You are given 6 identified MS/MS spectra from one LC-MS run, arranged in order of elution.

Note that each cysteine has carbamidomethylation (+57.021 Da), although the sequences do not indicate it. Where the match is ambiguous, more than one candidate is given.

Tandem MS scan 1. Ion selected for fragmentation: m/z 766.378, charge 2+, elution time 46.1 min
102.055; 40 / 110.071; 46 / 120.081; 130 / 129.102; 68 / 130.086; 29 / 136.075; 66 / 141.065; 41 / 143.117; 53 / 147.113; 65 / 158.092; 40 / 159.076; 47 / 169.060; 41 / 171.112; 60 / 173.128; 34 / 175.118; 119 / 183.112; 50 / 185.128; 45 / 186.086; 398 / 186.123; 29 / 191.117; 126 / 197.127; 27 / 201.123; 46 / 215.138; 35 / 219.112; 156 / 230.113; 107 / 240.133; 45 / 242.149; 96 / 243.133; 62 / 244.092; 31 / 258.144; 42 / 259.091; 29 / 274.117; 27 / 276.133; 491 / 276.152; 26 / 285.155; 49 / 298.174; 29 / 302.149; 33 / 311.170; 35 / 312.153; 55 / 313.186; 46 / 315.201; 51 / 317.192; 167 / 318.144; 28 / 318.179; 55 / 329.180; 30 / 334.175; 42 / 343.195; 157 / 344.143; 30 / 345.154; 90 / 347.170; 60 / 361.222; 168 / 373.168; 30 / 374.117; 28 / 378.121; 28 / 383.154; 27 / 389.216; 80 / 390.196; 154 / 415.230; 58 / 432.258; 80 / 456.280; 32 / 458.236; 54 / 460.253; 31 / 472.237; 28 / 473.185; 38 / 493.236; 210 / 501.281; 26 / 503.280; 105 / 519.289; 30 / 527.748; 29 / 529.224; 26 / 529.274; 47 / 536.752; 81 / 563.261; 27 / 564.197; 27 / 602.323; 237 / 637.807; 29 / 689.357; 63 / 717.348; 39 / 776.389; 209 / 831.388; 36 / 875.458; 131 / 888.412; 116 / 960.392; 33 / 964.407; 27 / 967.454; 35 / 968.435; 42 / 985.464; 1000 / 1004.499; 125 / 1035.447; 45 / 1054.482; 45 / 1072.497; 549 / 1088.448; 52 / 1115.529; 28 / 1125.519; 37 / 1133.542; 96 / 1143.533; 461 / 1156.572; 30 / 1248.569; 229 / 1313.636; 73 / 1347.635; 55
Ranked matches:
* AFGLASPGNN[Deamidated]GLDAAR (98%)
Mods: deamidation on N10; Elemental formula: C65H102N20O23; Calculated mass: 1530.7427 Da; Matched intensity: 57%; Stretches of unproven order: A1-F2, G11-D13
Fragment annotation:
985.464,y10
1072.497,y11
276.133,b3
1143.533,y12
602.323,y6
493.236,y10^2
361.222,a4
317.192,y3
219.112,b2
120.081,F immonium
191.117,a2
175.118,y1
888.412,y9
242.149,internal-GLA
536.752,y11^2
389.216,b4
432.258,a5
1313.636,y14
171.112,internal-GL
318.179,internal-FGL
143.117,internal-GL-28
159.076,internal-AS
529.274,b6-18
1054.482,y11-18
185.128,internal-LA
968.435,y10-17
141.065,internal-AS-18
158.092,y1-17
717.348,y7
1125.519,y12-18
831.388,y8
967.454,y10-18
460.253,b5
329.180,internal-GLAS
527.748,y11-18^2
563.261,y12-18^2

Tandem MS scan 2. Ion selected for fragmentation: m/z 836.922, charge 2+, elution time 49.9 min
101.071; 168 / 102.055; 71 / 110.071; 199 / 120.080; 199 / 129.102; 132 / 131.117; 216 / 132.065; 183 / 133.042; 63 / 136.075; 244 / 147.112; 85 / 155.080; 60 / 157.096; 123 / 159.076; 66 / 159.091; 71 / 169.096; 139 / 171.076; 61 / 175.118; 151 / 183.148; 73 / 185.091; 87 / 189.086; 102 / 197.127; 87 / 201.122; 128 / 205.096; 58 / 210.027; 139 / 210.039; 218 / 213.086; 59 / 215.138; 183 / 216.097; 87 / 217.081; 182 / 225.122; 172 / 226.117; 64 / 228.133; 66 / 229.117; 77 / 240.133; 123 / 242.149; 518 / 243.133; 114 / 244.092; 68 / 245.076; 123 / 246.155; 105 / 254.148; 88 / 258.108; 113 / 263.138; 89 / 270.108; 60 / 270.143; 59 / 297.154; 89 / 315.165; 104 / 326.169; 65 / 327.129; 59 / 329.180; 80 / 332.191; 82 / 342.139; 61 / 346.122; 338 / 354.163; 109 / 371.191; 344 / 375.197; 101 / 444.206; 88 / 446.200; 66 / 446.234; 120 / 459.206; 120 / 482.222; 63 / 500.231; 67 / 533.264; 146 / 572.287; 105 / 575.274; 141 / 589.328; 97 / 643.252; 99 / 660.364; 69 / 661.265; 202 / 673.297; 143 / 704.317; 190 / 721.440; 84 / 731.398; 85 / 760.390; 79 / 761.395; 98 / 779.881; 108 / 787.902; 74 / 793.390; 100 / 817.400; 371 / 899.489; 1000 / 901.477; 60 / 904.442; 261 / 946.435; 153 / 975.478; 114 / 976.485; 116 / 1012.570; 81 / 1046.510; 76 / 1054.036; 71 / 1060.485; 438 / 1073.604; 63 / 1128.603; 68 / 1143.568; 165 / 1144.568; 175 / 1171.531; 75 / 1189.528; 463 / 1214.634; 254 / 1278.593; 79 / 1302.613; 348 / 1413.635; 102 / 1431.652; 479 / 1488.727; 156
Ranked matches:
* TDELSDIPAAASGIANK (99%)
Mods: none; Elemental formula: C70H117N19O28; Calculated mass: 1671.8315 Da; Matched intensity: 28%; Protein match: Charged multivesicular body protein 2a-like (LOC116297379, A0A6P8I1Q4); Residues: 178-194; Stretches of unproven order: T1-D2, S5-D6, P8-A9, G13-I14, A15-N16
Fragment annotation:
899.489,y10
242.149,internal-GIA
346.122,b3
1214.634,y13
661.265,b6
217.081,b2
129.102,y1-18
240.133,internal-PAA
459.206,b4
315.165,y3-17
189.086,a2
643.252,b6-18
589.328,y6
216.097,internal-ASG
147.112,y1
731.398,y8
332.191,y3
1012.570,y11
329.180,internal-ASGI
1171.531,b12
102.055,E immonium
660.364,y7
326.169,internal-DIP

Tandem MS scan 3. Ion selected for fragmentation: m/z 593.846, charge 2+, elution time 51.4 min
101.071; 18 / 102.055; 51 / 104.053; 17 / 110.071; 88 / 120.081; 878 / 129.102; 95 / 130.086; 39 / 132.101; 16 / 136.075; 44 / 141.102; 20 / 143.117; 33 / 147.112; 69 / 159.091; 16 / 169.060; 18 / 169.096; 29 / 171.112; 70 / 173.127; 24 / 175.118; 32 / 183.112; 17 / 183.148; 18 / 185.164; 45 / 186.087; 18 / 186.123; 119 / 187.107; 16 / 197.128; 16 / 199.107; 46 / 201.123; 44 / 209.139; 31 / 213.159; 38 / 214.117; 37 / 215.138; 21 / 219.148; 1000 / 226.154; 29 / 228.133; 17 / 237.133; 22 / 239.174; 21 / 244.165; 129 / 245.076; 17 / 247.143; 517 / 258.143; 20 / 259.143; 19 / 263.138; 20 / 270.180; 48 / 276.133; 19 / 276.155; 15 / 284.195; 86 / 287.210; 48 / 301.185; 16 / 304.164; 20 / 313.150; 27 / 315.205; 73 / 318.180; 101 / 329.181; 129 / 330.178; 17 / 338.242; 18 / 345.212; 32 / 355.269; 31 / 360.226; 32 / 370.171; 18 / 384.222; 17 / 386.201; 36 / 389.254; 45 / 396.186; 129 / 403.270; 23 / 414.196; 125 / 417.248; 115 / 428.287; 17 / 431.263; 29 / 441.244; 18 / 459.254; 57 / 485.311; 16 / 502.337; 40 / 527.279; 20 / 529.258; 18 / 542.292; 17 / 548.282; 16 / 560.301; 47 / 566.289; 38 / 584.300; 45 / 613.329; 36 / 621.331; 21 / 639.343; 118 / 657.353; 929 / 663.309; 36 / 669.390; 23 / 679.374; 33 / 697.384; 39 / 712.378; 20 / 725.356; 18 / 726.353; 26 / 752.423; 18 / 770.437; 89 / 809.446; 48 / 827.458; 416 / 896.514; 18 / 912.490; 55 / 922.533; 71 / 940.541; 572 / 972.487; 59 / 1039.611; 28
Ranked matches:
* FVLGLPTGGTPK (99%)
Mods: none; Elemental formula: C56H91N13O15; Calculated mass: 1185.6758 Da; Matched intensity: 75%; Protein match: Glucosamine-6-phosphate isomerase (LOC116307094, A0A6P8J7L0); Residues: 35-46; Stretches of unproven order: none
Fragment annotation:
219.148,a2
657.353,y7
120.081,F immonium
940.541,y10
247.143,b2
827.458,y9
244.165,y2
329.181,y7^2
414.196,internal-PTGGT
639.343,y7-18
417.248,b4
129.102,y1-18
770.437,y8
284.195,internal-LGL
922.533,y10-18
171.112,internal-LG
147.112,y1
459.254,y5
270.180,internal-VLG
809.446,y9-18
560.301,y6
199.107,internal-PT
185.164,internal-VL-28
389.254,a4
130.086,y1-17
213.159,internal-VL
143.117,internal-LG-28
360.226,b3
345.212,y3
226.154,y2-18
1039.611,y11
313.150,internal-PTGG
441.244,y5-18
752.423,y8-18
384.222,y4-18
542.292,y6-18

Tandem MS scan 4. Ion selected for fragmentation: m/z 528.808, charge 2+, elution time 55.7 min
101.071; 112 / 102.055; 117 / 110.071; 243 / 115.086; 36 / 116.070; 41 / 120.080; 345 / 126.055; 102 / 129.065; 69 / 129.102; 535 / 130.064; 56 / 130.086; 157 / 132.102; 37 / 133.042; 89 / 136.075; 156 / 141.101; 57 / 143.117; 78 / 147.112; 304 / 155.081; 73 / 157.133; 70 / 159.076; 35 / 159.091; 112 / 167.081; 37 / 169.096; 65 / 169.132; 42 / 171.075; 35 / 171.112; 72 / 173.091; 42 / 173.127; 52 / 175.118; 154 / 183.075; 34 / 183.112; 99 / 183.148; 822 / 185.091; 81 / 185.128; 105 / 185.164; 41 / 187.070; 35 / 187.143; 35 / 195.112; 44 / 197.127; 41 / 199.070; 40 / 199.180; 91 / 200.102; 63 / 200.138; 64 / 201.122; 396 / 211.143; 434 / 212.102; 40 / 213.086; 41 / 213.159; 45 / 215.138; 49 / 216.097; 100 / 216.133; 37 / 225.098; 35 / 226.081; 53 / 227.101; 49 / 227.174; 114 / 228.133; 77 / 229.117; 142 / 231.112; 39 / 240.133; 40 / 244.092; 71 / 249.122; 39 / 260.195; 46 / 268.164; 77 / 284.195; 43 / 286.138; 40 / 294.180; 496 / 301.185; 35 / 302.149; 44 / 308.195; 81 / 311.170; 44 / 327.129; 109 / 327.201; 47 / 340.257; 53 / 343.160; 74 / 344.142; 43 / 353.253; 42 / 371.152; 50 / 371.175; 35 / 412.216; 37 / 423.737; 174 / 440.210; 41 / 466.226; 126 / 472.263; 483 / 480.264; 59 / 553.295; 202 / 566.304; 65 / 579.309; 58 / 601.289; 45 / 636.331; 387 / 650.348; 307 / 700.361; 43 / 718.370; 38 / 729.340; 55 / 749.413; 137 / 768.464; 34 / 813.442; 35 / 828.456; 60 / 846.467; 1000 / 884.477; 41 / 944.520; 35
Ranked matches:
* LPPIGLGDFK (99%)
Mods: none; Elemental formula: C51H81N11O13; Calculated mass: 1055.6015 Da; Matched intensity: 55%; Protein match: Core histone macro-H2A.1-like (LOC116294174, A0A6P8HPR2); Residues: 314-323; Stretches of unproven order: G7-D8
Fragment annotation:
846.467,y8
183.148,a2
129.102,y1-18
294.180,y2
472.263,y9^2
211.143,b2
636.331,y6
120.080,F immonium
147.112,y1
553.295,internal-PIGLGD
423.737,y8^2
130.086,y1-17
749.413,y7
466.226,y4
308.195,b3
143.117,internal-IG-28
228.133,internal-GLG
268.164,internal-PIG
343.160,internal-GLGD
171.112,internal-IG
828.456,y8-18
579.309,y5
195.112,internal-PP
284.195,internal-IGL
286.138,internal-LGD

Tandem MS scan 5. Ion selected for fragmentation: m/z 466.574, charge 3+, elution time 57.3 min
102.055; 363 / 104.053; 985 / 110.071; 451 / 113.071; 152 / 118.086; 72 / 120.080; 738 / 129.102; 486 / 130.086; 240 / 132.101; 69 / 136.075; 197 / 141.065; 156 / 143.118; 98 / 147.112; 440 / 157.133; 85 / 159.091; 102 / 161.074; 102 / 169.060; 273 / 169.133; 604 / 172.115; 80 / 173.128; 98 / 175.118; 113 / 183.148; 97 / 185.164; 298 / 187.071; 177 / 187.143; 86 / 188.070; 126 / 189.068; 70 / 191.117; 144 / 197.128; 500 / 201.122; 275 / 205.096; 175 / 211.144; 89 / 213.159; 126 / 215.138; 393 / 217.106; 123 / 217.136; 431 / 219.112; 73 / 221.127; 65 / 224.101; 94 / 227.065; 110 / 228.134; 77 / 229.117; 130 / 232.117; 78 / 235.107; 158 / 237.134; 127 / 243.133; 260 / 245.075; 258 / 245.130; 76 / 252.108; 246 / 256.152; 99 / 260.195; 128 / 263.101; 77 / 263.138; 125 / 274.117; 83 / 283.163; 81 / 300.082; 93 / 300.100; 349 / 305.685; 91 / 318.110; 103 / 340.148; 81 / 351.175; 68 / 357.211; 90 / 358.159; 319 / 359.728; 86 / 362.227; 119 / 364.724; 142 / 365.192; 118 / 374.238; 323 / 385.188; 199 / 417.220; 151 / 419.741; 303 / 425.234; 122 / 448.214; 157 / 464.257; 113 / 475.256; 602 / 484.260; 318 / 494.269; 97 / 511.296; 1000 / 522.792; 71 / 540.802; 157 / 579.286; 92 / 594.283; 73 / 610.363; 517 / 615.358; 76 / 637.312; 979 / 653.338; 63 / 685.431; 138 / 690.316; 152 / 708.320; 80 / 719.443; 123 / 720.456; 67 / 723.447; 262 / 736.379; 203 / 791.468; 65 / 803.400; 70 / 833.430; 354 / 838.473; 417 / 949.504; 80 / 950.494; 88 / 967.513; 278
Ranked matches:
* EGMIEDLVHNLK (99%)
Mods: none; Elemental formula: C60H100N16O20S; Calculated mass: 1396.7021 Da; Matched intensity: 60%; Protein match: Armadillo repeat-containing protein 4-like (LOC116295602, A0A6P8HVG8); Residues: 699-710; Stretches of unproven order: E1-G2
Fragment annotation:
511.296,y4
104.053,M immonium
475.256,y8-18^2
610.363,y5
129.102,y1-18
110.071,H immonium
147.112,y1
217.136,internal-MI-28
838.473,y7
215.138,internal-IE-28
102.055,a1
300.100,b3-18
374.238,y3
358.159,internal-IED
484.260,y8^2
419.741,y7^2
185.164,internal-LV-28
967.513,y8
201.122,internal-DL-28
169.060,b2-18
723.447,y6
243.133,internal-IE
245.075,internal-ED
252.108,internal-HN
130.086,y1-17
187.071,b2
540.802,y9^2
229.117,internal-DL
260.195,y2
237.134,internal-VH
213.159,internal-LV
362.227,y6^2
365.192,internal-HNL
464.257,internal-LVHN
227.065,internal-ED-18
318.110,b3
161.074,internal-GM-28
256.152,y4^2
494.269,y4-17
305.685,y5^2
357.211,y3-17
950.494,y8-17
340.148,internal-IED-18
949.504,y8-18
228.134,internal-NL
245.130,internal-MI
189.068,internal-GM
351.175,internal-VHN

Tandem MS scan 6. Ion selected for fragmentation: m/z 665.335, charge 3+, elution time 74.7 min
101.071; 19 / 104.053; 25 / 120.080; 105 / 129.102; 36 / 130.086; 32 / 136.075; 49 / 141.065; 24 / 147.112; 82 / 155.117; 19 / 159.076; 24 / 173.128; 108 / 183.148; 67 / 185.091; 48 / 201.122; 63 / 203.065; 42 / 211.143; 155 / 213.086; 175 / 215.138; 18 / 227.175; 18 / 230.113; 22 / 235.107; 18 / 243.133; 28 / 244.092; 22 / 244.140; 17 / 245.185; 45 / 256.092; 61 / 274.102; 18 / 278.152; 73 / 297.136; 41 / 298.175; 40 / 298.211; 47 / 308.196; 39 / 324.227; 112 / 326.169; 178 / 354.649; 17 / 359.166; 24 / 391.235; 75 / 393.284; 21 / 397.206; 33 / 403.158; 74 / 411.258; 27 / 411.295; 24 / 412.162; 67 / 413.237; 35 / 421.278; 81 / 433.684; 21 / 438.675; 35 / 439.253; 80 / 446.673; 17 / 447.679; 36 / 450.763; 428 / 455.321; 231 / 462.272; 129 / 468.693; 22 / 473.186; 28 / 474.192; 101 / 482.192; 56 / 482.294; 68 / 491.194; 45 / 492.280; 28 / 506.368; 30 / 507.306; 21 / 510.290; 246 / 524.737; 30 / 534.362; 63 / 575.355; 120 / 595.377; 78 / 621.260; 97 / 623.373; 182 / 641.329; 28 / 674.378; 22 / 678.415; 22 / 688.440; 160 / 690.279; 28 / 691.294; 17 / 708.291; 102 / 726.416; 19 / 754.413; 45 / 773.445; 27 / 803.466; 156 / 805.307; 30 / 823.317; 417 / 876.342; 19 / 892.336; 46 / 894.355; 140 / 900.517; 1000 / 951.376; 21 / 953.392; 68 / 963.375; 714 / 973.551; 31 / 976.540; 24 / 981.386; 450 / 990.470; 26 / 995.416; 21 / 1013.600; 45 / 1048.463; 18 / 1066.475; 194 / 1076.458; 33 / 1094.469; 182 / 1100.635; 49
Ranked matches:
* SRDDFSDASLPDILALMK (99%)
Mods: none; Elemental formula: C86H140N22O30S; Calculated mass: 1992.9826 Da; Matched intensity: 82%; Protein match: Alpha-actinin-1-like (LOC116297027, A0A6P8HXB0); Residues: 413-430; Stretches of unproven order: S1-R2
Fragment annotation:
900.517,y8
963.375,b9-18
981.386,b9
450.763,y8^2
823.317,b7
510.290,internal-PDILA
1066.475,a10
1094.469,b10
623.373,internal-PDILAL
326.169,internal-LPD
213.086,internal-PD
688.440,y6
803.466,y7
211.143,internal-LP
894.355,b8
462.272,y4
575.355,y5
173.128,internal-SL-28
120.080,F immonium
708.291,b6
474.192,b4
621.260,b5
147.112,y1
439.253,internal-LPDI
391.235,y3
403.158,b7-18^2
278.152,y2
953.392,a9
183.148,internal-LP-28
412.162,b7^2
201.122,internal-SL
256.092,internal-SDA-18
482.192,b9-18^2
1100.635,y10
185.091,internal-PD-28
298.211,internal-ILA
491.194,b9^2
1013.600,y9
203.065,internal-SD
298.175,internal-SLP
129.102,y1-18
447.679,b8^2
438.675,b8-18^2
413.237,internal-DILA
1076.458,b10-18
130.086,y1-17
805.307,b7-18
690.279,b6-18
104.053,M immonium
411.295,internal-ILAL
159.076,internal-AS
141.065,internal-AS-18
359.166,b3
507.306,y9^2
876.342,b8-18
235.107,internal-FS
227.175,internal-IL
274.102,internal-SDA
244.140,b2
354.649,b6^2

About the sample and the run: Organism: Actinia fragacea. The sample: extract: SDT buffer protein extract, trypsin digest. The sample was digested using trypsin. Mass spectrometer used: Q Exactive HF.